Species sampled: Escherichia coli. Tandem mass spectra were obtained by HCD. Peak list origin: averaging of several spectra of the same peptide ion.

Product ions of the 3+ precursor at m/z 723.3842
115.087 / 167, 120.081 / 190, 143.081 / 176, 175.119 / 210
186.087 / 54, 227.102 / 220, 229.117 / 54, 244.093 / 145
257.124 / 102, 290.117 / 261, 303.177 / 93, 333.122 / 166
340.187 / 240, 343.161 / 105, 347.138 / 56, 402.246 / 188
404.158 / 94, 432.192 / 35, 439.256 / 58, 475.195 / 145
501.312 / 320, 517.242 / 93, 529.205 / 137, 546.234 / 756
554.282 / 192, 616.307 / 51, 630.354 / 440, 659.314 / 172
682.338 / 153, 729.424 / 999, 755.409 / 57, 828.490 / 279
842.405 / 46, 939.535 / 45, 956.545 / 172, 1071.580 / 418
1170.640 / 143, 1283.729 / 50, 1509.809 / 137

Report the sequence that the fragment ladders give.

The precursor is at m/z 723.3842, its charge is 3+, and its neutral mass is 2167.131 Da.

y series, C-terminal residue first, counted from water plus a proton (19.018):
y1 175.119: +156.101 = R
y2 303.177: +128.058 = Q
y3 402.246: +99.069 = V
y4 501.312: +99.066 = V
y5 630.354: +129.042 = E
y6 729.424: +99.070 = V
y7 828.490: +99.066 = V
y8 956.545: +128.055 = Q
y9 1071.580: +115.035 = D
y10 1170.640: +99.060 = V
y11 1283.729: +113.089 = L/I
y13 1509.809: +226.080 = a gap, perhaps E + P
Delta mass, final y ion to intact peptide (MH+): 658.33 = a gap, not read here

b series (read from the N-terminus; start 1.007, a proton):
b(n) 143.081: +142.074 = a gap consistent with A + A
b(n) 290.117: +147.036 = M(+15.99)
b(n) 347.138: +57.021 = G
b(n) 475.195: +128.057 = Q
b(n) 546.234: +71.039 = A
b(n) 659.314: +113.080 = L/I

Reading, N- to C-terminus: {142.074}M(+15.99)GQAL{226.080}LVDQVVEVVQR (unresolved stretches are given as masses). L stands for leucine or isoleucine, which have the same mass.

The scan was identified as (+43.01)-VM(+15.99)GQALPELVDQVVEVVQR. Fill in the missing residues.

- (+43.01)-V: calculated 142.074, observed 142.074
- PE: calculated 226.095, observed 226.080
Whole peptide: calculated 2167.131 Da, measured 2167.131.

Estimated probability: 99%
Fragment assignments: [(115.087, "a1"), (143.081, "b1"), (175.119, "y1"), (186.087, "int GQ"), (227.102, "int PE"), (229.117, "int VE"), (244.093, "int DQ"), (257.124, "int GQA"), (290.117, "b2"), (303.177, "y2"), (333.122, "int M(+15.99)GQ"), (340.187, "int LPE"), (343.161, "int VDQ"), (347.138, "b3"), (402.246, "y3"), (404.158, "int M(+15.99)GQA"), (439.256, "int PELV"), (475.195, "b4"), (501.312, "y4"), (529.205, "b5-NH3"), (546.234, "b5"), (554.282, "int PELVD"), (630.354, "y5"), (659.314, "b6"), (682.338, "int PELVDQ"), (729.424, "y6"), (755.409, "y13^2"), (828.490, "y7"), (939.535, "y8-NH3"), (956.545, "y8"), (1071.580, "y9"), (1170.640, "y10"), (1283.729, "y11"), (1509.809, "y13")]